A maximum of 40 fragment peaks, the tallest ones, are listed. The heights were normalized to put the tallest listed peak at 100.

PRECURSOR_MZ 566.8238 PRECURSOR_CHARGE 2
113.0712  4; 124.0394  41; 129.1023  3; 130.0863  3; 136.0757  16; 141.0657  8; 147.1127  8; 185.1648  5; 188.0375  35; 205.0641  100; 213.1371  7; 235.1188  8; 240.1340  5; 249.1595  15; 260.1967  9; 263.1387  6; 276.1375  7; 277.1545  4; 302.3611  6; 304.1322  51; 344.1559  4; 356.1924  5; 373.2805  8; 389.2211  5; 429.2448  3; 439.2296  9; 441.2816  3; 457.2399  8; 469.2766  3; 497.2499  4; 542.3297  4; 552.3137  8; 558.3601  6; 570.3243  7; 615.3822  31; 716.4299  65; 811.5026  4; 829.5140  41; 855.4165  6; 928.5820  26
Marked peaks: {"b2": 205.0641, "y8": 716.4299, "b3": 304.1322, "y9": 829.5140, "y7": 615.3822, "y10": 928.5820, "y2": 260.1967, "y3": 373.2805, "y1": 147.1127, "b2-CH4SO": 141.0657, "a3": 276.1375, "y6": 558.3601, "b3-CH4SO": 240.1340, "y9-H2O": 811.5026, "y1-H2O": 129.1023, "y1-NH3": 130.0863}
Proposed sequence: GM(ox)VLTGGGALLK
Match confidence: very high
Modifications: oxidation on M2
Calculated monoisotopic mass: 1131.6322 Da
Matched intensity: 63%
Bonds covered: 8 of 11
Source protein: Cell shape-determining protein MreB (mreB_1, A0A0C9N220)
Taxon: Legionella pneumophila
Precursor neutral mass: 1131.633 Da

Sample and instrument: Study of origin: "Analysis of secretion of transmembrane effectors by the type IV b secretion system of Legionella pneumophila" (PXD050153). Sample source (organism): Legionella pneumophila. Enzymatic digestion was performed using trypsin. Instrument: Q Exactive (fragmentation by HCD).